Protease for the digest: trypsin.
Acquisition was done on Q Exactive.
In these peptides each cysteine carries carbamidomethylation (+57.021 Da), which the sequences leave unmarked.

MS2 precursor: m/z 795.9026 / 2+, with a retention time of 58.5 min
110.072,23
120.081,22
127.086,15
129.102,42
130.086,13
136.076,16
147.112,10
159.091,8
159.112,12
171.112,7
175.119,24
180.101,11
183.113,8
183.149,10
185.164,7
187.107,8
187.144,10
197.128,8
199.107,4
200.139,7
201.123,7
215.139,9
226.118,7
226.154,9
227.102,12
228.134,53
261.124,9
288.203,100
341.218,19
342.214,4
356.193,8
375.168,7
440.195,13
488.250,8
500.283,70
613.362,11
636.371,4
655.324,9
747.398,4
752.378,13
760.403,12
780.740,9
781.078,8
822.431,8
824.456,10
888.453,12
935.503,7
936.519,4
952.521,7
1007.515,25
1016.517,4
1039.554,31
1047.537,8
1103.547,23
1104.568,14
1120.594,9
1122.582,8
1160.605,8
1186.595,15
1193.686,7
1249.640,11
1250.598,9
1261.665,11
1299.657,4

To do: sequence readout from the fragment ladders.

For precursor m/z 795.9026 and charge 2+: neutral mass 1589.791 Da.

y series, reading in from the C-terminus, initial value water plus a proton (19.018):
y1 175.119: +156.101 = R
y2 288.203: +113.084 = L/I
y4 500.283: +212.080 = a gap that may be D + P (this step gives no order)
y5 613.362: +113.079 = L/I
y6 760.403: +147.041 = M(+15.99)
y7 888.453: +128.050 = Q
y8 1016.517: +128.064 = Q
y9 1103.547: +87.030 = S
y10 1250.598: +147.051 = M(+15.99)
Remaining mass between the last y ion and MH+: 340.20 = a gap, left open

Start at 1.007 (a proton) and follow the b series from the N-terminus:
b2 228.134: +227.127 = a gap that may be A + R, or L/I + N, or Q + V (this step gives no order)
b3 341.218: +113.084 = L/I
b4 488.250: +147.032 = M(+15.99)

Reading, N- to C-terminus: [gap 227.127]LM(+15.99)SQQM(+15.99)L[gap 212.080]LR (unresolved stretches are given as masses). L stands for leucine or isoleucine, which have the same mass.

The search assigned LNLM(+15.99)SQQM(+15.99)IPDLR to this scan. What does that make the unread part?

LN weighs 227.127, for the gap of 227.127.
PD weighs 212.080, for the gap of 212.080.
Its calculated mass is 1589.791 Da, and the precursor gives 1589.791.

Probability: 99%
Fragment ions: 175.119 (y_1); 288.203 (y_2); 500.283 (y_4); 613.362 (y_5); 760.403 (y_6); 888.453 (y_7); 1016.517 (y_8); 1103.547 (y_9); 1250.598 (y_10); 228.134 (b_2); 341.218 (b_3); 488.250 (b_4); 824.456 (y_7-CH4SO); 952.521 (y_8-CH4SO); 1039.554 (y_9-CH4SO); 200.139 (a_2); 375.168 (int. NLM(+15.99))